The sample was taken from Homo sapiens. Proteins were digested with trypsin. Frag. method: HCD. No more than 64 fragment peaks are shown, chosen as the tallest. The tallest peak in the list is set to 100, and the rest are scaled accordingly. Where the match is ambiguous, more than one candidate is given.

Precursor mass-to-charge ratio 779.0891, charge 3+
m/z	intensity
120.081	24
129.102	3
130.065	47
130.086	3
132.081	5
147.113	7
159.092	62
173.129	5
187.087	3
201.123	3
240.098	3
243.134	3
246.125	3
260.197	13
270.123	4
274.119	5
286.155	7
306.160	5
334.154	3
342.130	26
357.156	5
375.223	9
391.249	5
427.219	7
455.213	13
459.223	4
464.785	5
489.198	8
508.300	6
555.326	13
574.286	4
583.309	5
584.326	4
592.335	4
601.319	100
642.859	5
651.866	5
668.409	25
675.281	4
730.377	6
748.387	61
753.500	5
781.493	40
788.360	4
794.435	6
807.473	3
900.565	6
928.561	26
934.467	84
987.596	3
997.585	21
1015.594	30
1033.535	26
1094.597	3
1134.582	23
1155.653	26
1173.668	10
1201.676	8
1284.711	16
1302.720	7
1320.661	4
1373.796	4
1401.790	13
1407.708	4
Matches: {"GRVIEILFSWTVWFPEDIK": "99%"}
Precursor mass error: +1.8 ppm; Cleavages seen: 13 of 18; Protein match: ADP-ribosylation factor-binding protein GGA2 (GGA2, Q9UJY4); Position in protein: 129-147; Organism: Homo sapiens; Precursor neutral mass: 2334.245 Da
Annotated peaks:
601.319 y5+
934.467 y7+
159.092 imm W
748.387 y6+
781.493 b7+
1015.594 b9+
342.130 int. PED
1033.535 y8+
928.561 b8+
668.409 b6+
120.081 imm F
1134.582 y9+
997.585 b9-H2O+
1284.711 b11-H2O+
260.197 y2+
455.213 int. PEDI
1401.790 b12+
555.326 b5+
375.223 y3+
489.198 int. FPED
1201.676 b10+
1302.720 b11+
147.113 y1+
286.155 int. VW
900.565 a8+
508.300 b9++
794.435 b13++
730.377 y6-H2O+
306.160 int. WF-CO
173.129 int. TV-CO
583.309 y5-H2O+
642.859 b11-H2O++
651.866 b11++
274.119 int. SW
391.249 b7++
464.785 b8++
753.500 a7+
1320.661 y10+
1373.796 a12+
592.335 b10-H2O++
459.223 y7-NH3++
334.154 int. WF
129.102 y1-H2O+
201.123 int. TV
246.125 int. SW-CO
987.596 a9+
130.086 y1-NH3+
243.134 int. IE